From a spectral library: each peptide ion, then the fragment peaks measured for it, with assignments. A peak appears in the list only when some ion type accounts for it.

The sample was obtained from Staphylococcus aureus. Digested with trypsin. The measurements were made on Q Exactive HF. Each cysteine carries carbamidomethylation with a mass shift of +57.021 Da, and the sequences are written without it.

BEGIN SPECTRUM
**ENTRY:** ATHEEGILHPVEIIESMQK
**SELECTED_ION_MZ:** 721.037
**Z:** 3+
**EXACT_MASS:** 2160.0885
Mass | RelativeIntensity | assignment
:--- | :--- | :---
169.134 | 96 | internal-PV-CO
197.129 | 58 | internal-PV
239.114 | 30 | internal-TH
243.134 | 36 | internal-EI
257.161 | 40 | y2-H2O
258.145 | 58 | y2-NH3
267.109 | 35 | internal-HE
275.171 | 29 | y2
310.151 | 42 | b3
326.171 | 93 | internal-PVE
439.195 | 33 | b4
439.255 | 53 | internal-PVEI
493.243 | 57 | y4
568.235 | 29 | b5
622.285 | 38 | y5
625.258 | 60 | b6
657.328 | 62 | b12++
710.346 | 33 | a7
713.871 | 33 | b13++
735.372 | 39 | y6
738.342 | 100 | b7
848.456 | 36 | y7
851.426 | 63 | b8
960.484 | 26 | a9
977.498 | 61 | y8
988.477 | 32 | b9
1076.567 | 31 | y9
1173.618 | 79 | y10
END SPECTRUM
Conf.: very high, 99%

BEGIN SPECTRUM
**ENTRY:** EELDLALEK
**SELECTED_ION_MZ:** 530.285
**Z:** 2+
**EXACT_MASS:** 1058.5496
Mass | RelativeIntensity | assignment
:--- | :--- | :---
84.045 | 19 | imm. E-H2O
84.081 | 12 | imm. K-NH3
86.097 | 100 | imm. L/I
102.055 | 11 | a1
129.102 | 16 | y1-H2O
130.086 | 10 | y1-NH3
147.113 | 18 | y1
231.098 | 14 | a2
241.082 | 7 | b2-H2O
258.145 | 20 | y2-H2O
276.156 | 16 | y2
300.155 | 12 | internal-DLA
389.240 | 8 | y3
413.239 | 5 | internal-LDLA
460.277 | 9 | y4
573.361 | 7 | y5
688.387 | 7 | y6
END SPECTRUM
Conf.: high, 90%

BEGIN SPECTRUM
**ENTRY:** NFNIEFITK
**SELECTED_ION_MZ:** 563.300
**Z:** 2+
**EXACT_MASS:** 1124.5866
Mass | RelativeIntensity | assignment
:--- | :--- | :---
84.045 | 8 | imm. E-H2O
84.081 | 20 | imm. K-NH3
86.097 | 61 | imm. L/I
87.056 | 16 | a1
120.081 | 100 | imm. F
129.102 | 29 | y1-H2O
130.087 | 15 | y1-NH3
147.113 | 22 | y1
200.140 | 14 | internal-NI-CO
228.135 | 18 | internal-NI
234.124 | 49 | a2
243.134 | 10 | internal-IE
245.092 | 16 | b2-NH3
248.161 | 29 | y2
262.119 | 20 | b2
277.119 | 8 | internal-EF
357.176 | 19 | internal-NIE
361.245 | 11 | y3
390.203 | 8 | internal-IEF
504.246 | 9 | internal-FNIE
508.314 | 14 | y4
637.356 | 11 | y5
END SPECTRUM
Conf.: very high, 99%